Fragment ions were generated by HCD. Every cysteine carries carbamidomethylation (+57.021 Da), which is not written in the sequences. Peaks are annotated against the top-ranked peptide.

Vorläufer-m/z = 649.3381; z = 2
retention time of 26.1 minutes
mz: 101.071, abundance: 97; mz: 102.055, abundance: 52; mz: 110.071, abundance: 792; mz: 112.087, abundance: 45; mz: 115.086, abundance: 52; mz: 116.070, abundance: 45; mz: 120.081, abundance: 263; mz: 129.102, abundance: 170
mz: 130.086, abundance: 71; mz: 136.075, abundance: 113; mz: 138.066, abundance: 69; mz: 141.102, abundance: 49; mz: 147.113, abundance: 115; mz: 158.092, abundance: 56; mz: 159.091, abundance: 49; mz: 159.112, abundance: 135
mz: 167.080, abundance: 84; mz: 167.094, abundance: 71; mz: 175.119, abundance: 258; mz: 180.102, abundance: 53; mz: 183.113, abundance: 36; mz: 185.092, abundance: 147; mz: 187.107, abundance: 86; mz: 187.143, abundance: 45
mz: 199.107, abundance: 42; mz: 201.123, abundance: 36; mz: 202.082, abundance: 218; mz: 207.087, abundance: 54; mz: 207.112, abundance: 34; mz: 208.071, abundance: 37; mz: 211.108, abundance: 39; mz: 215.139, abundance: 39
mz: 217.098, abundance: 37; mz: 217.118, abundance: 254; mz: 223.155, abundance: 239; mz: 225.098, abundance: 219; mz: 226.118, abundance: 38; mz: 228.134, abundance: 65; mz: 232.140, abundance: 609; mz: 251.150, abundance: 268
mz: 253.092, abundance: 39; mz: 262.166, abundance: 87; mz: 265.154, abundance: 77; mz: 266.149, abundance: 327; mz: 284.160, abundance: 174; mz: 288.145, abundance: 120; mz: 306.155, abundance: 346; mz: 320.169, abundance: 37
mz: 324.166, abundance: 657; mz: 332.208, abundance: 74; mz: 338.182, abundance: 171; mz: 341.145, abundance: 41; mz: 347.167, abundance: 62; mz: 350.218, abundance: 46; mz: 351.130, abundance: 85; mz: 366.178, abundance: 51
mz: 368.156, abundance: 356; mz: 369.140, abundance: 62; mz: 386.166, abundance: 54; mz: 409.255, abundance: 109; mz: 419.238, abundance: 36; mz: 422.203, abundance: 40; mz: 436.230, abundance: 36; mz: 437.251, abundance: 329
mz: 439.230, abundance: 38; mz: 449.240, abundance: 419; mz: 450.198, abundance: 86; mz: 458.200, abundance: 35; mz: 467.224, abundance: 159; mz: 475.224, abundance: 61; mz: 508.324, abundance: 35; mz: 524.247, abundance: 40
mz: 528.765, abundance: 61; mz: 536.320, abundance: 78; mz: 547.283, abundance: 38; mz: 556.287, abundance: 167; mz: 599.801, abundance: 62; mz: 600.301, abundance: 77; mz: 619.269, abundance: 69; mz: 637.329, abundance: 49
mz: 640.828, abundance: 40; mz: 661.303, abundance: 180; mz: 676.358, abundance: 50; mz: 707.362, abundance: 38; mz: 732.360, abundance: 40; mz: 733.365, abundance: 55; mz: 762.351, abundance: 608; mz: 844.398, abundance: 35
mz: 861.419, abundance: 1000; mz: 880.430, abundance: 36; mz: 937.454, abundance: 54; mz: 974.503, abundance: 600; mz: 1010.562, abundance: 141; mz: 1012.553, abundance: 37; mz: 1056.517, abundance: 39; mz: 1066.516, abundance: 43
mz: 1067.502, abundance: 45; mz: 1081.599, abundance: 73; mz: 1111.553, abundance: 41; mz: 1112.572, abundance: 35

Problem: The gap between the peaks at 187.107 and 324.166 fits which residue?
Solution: The spacing comes out at 137.059. That corresponds to histidine (H), residue mass 137.059.

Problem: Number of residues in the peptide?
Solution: Its length is 11 residues.

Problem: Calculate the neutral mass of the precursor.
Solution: Mass (neutral) 1296.662 Da, computed as (m/z − 1.00728) × 2.

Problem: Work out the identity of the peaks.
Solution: 175.12 y1, 232.14 y2, 347.17 y3, 475.22 y4, 661.30 y5, 762.35 y6, 861.42 y7, 974.50 y8, 1111.55 y9, 556.29 y9^2+, 599.80 y10^2+, 187.11 b2, 324.17 b3, 437.25 b4, 536.32 b5, 158.09 y1-NH3, 458.20 y4-NH3, 844.40 y7-NH3, 547.28 y9-H2O^2+, 306.16 b3-H2O, 419.24 b4-H2O, 159.11 a2, 409.26 a4, 508.32 a5, 183.11 internal-VT-H2O, 201.12 internal-VT, 207.09 internal-SH-H2O, 223.16 internal-HL-CO, 225.10 internal-SH, 251.15 internal-HL, 320.17 internal-SHL-H2O, 338.18 internal-SHL, 350.22 internal-HLV, 101.07 imm Q, 110.07 imm H, 112.09 imm R-NH3, 159.09 imm W, 600.30 y10^2+ iso1

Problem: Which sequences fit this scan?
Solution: VSHLVTWQDGR (0.99)

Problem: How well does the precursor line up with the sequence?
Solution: The calculated m/z equals 649.3360; accordingly, the error equals +3.2 ppm.